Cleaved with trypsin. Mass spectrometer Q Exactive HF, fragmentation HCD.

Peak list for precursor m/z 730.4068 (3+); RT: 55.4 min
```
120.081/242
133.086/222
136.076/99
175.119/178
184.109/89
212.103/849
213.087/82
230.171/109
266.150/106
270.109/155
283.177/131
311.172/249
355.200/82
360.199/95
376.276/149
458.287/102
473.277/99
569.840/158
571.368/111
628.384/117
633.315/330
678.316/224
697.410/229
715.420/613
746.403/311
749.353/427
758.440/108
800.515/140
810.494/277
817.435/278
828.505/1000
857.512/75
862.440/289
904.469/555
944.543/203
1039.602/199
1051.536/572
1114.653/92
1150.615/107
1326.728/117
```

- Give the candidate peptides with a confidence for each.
  [TMT6plex]-EVLGSLPNVFSALC[Carbamidomethyl]LNAR 0.99

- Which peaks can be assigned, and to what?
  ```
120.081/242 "imm(F)"
133.086/222 "unknown"
136.076/99 "unknown"
175.119/178 "y1+"
184.109/89 "PN-CO internal"
212.103/849 "PN internal"
213.087/82 "unknown"
230.171/109 "cleaved tag"
266.150/106 "unknown"
270.109/155 "unknown"
283.177/131 "unknown"
311.172/249 "PNV internal"
355.200/82 "GSLP internal"
360.199/95 "y3+"
376.276/149 "unknown"
458.287/102 "b2+"
473.277/99 "unknown"
569.840/158 "unknown"
571.368/111 "b3+"
628.384/117 "b4+"
633.315/330 "y5+"
678.316/224 "unknown"
697.410/229 "b5-H2O+"
715.420/613 "b5+"
746.403/311 "y6+"
749.353/427 "unknown"
758.440/108 "unknown"
800.515/140 "a6+"
810.494/277 "b6-H2O+"
817.435/278 "y7+"
828.505/1000 "b6+"
857.512/75 "unknown"
862.440/289 "unknown"
904.469/555 "y8+"
944.543/203 "unknown"
1039.602/199 "b8+"
1051.536/572 "y9+"
1114.653/92 "unknown"
1150.615/107 "y10+"
1326.728/117 "unknown"
```

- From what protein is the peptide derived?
  E3 ubiquitin-protein ligase HUWE1 (Huwe1, P51593), residues 675 to 692 (not unique: other genes encoding it, 1).